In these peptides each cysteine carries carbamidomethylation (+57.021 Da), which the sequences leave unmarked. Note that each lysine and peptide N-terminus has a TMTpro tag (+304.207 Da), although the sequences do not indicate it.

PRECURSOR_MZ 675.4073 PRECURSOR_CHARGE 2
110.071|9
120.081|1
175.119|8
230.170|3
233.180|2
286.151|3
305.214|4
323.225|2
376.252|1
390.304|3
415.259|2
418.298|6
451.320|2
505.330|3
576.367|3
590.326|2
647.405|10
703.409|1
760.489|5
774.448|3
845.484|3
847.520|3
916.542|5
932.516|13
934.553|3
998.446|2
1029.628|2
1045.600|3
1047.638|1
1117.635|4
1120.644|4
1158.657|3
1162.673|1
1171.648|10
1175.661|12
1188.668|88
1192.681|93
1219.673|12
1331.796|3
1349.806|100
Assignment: LSAALSSLQR (very strong)
Modifications: only the fixed ones
Calculated mass: 1348.7999 Da
Matched intensity: 41%
Cleavages seen: 9 of 9
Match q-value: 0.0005
Species: Rattus norvegicus
Assignments:
* 175.119 = y1 +R
* 590.326 = y5
* 703.409 = y6 +L
* 774.448 = y7 +A
* 845.484 = y8 +A
* 932.516 = y9 +S
* 418.298 = b1 +L
* 505.330 = b2 +S
* 576.367 = b3 +A
* 647.405 = b4 +A
* 760.489 = b5 +L
* 847.520 = b6 +S
* 934.553 = b7 +S
* 1047.638 = b8 +L
* 286.151 = y2-NH3
* 916.542 = b7-H2O
* 1029.628 = b8-H2O
* 390.304 = a1
* 1349.806 = parent
* 305.214 = tag ion

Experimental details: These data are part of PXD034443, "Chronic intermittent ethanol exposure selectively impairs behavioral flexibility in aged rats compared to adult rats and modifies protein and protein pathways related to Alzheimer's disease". The sample was prepared from Rattus norvegicus. Young adult (8 weeks) and aged (70 weeks) rats received ethanol or water by gavage every other day ten times, then were tested for spatial memory and behavioral flexibility. Hippocampal proteomes and phosphoproteomes were compared between ethanol- and water-treated rats within each age group using TMTpro multiplexing, with one plex per age group fractionated into many runs. Sample details: material: hippocampus; time: aged (70 weeks old at start); tmt mix: ethanol gavage and water gavage rats; fraction: 5. Proteins were subjected to digestion with trypsin. Instrument = Q Exactive HF.